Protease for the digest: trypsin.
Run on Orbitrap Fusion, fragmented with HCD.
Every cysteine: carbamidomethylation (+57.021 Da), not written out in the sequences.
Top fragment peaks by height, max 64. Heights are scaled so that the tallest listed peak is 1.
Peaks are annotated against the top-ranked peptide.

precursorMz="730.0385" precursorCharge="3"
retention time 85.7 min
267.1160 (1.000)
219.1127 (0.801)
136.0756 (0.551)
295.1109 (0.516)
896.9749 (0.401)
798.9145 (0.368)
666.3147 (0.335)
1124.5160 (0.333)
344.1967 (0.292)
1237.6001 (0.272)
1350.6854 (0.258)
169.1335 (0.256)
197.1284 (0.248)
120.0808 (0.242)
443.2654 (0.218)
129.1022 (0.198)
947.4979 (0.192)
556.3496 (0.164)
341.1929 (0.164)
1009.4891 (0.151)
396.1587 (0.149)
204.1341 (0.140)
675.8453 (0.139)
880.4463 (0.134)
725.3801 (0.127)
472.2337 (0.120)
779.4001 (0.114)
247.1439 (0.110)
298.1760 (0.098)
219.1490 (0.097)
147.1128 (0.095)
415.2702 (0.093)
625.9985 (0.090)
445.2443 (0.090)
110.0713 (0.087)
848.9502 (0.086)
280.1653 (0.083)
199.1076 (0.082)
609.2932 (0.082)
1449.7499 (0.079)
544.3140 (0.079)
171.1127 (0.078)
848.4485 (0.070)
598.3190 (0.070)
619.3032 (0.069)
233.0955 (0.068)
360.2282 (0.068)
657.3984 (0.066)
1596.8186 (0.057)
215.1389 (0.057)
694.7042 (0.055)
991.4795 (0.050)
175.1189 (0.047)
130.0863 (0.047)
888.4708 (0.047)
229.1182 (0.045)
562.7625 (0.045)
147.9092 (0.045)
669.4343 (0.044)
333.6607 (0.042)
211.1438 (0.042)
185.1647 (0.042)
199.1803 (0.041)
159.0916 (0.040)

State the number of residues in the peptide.
19 residues.

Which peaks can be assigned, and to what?
- y1 +K, 147.1128
- y2 +G, 204.1341
- y3 +H, 341.1929
- y4 +M, 472.2337
- y5 +H, 609.2932
- y6 +G, 666.3147
- y6^2, 333.6607
- y7 +L, 779.4001
- y8 +T, 880.4463
- y9 +E, 1009.4891
- y10 +D, 1124.5160
- y10^2, 562.7625
- y11 +L, 1237.6001
- y11^2, 619.3032
- y12 +L, 1350.6854
- y12^2, 675.8453
- y13 +V, 1449.7499
- y13^2, 725.3801
- y14 +F, 1596.8186
- y14^2, 798.9145
- y15^2 +V, 848.4485
- y16^2 +P, 896.9749
- y16^3, 598.3190
- y17^2 +T, 947.4979
- b2 +YM, 295.1109
- b3 +T, 396.1587
- y1-H2O, 129.1022
- y1-NH3, 130.0863
- y9-H2O, 991.4795
- a2, 267.1160
- internal PV-CO, 169.1335
- internal LG, 171.1127
- internal PV, 197.1284
- internal TP, 199.1076
- internal TL, 215.1389
- internal VF-CO, 219.1490
- internal LD, 229.1182
- internal MT, 233.0955
- internal VF, 247.1439
- internal TPV-H2O, 280.1653
- internal TPV, 298.1760
- internal PVF, 344.1967
- internal FVL, 360.2282
- internal PVFV, 443.2654
- internal TPVF, 445.2443
- internal PVFVL, 556.3496
- internal PVFVLL, 669.4343
- Imm-H, 110.0713
- Imm-F, 120.0808
- Imm-Y, 136.0756
- y15^2 M+1, 848.9502

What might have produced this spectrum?
YMTPVFVLLDETLGHMHGK
Posterior probability: 99%